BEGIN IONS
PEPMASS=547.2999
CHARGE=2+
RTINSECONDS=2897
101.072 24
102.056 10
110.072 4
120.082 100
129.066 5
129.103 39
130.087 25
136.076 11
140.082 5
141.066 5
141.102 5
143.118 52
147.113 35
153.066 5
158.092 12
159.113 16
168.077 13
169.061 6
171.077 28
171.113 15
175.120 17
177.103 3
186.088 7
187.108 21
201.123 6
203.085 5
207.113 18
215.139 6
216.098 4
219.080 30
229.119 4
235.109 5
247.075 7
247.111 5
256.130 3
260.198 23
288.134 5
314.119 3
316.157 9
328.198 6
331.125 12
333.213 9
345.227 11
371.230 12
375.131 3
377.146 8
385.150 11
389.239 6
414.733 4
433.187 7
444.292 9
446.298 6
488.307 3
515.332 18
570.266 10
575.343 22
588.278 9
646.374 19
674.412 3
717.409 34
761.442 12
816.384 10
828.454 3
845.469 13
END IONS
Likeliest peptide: QGFSVSVELK (prob. 99%)
Modifications: none
Monoisotopic mass: 1092.5815 Da
Error: +3.4 ppm
Matched intensity: 43%
Cleavages seen: 8 of 9
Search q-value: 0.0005
Protein match: Ser/Thr phosphatase family protein (FUT82_10335, A0A0B7GWH9)
Stretches of unproven order: Q1-G2
Ions assigned: a1 = 101.072 | immonium E = 102.056 | immonium F = 120.082 | y1-H2O = 129.103 | y1-NH3 = 130.087 | y1 = 147.113 | a2 = 158.092 | b2-H2O = 168.077 | b2-NH3 = 169.061 | b2 = 186.088 | y2 = 260.198 | y3-H2O = 371.230 | y3 = 389.239 | y4 = 488.307 | y5 = 575.343 | b6-H2O = 588.278 | y6 = 674.412 | y7 = 761.442 | b8-H2O = 816.384
Looks chimeric with: DMQAMAVGLR, 2+, precursor 546.27. Ions: y1 = 175.120 | b2 = 247.075 | y3 = 345.227 | b3 = 375.131 | y4 = 444.292 | y5 = 515.332 | y6 = 646.374 | y7 = 717.409 | y8 = 845.469

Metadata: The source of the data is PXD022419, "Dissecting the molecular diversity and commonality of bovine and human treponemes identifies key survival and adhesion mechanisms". Sample conditions: material: cell pellet. Digestion was done with trypsin. Acquired on Q Exactive.